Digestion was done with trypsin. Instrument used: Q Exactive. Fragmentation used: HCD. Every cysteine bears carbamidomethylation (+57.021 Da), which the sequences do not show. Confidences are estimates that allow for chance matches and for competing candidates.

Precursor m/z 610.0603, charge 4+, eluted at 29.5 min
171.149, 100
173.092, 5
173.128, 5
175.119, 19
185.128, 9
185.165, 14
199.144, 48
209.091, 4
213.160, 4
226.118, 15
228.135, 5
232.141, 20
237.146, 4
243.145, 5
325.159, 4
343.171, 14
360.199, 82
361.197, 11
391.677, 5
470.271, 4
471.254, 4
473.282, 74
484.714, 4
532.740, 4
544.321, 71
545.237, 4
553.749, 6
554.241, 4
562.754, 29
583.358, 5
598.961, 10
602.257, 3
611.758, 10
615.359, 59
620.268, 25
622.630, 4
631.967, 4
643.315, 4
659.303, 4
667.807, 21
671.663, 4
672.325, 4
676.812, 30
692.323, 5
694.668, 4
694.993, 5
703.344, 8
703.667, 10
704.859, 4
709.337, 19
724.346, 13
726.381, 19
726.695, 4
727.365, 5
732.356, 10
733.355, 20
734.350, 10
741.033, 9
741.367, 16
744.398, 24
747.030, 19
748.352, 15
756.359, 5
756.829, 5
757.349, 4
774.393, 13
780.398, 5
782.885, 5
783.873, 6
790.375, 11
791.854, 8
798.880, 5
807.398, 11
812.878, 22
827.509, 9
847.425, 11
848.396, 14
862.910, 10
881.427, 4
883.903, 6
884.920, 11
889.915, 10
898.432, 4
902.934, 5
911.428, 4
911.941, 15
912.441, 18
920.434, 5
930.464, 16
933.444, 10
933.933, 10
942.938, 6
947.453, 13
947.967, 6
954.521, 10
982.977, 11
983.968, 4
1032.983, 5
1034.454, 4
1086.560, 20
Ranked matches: {"VVINKDTTTIIDGVGEEAAIQGR, carrying a calcium ion in place of two protons (+37.947 Da) at an undetermined site": "90%"}
Observed mass: 2436.212 Da
Labelled peaks:
ion	m/z
y1+	175.119
y2+	232.141
y3+	360.199
y4+	473.282
y4++	237.146
y5+	544.321
y6+	615.359
y7+	744.398
y9+	930.464
y11+	1086.560
y12++	620.268
y13++	676.812
y14++	733.355
y15++	783.873
y17++	884.920
y20+++	709.337
y21+++	747.030
b2+	199.144
b13++	704.859
b15++	782.885
b16++	847.425
b17++	911.941
b18++	947.453
b19++	982.977
y3-NH3+	343.171
y7-H2O+	726.381
y7-NH3+	727.365
y9-H2O+	912.441
y12-NH3++	611.758
y13-H2O++	667.807
y14-H2O++	724.346
y18-H2O++	933.444
y18-NH3++	933.933
b9-H2O+	954.521
b15-NH3++	774.393
b17-H2O++	902.934
a2+	171.149
internal AI	185.128
internal VI-CO	185.165
internal VI	213.160
internal IN	228.135
internal NK	243.145
internal INKD	471.254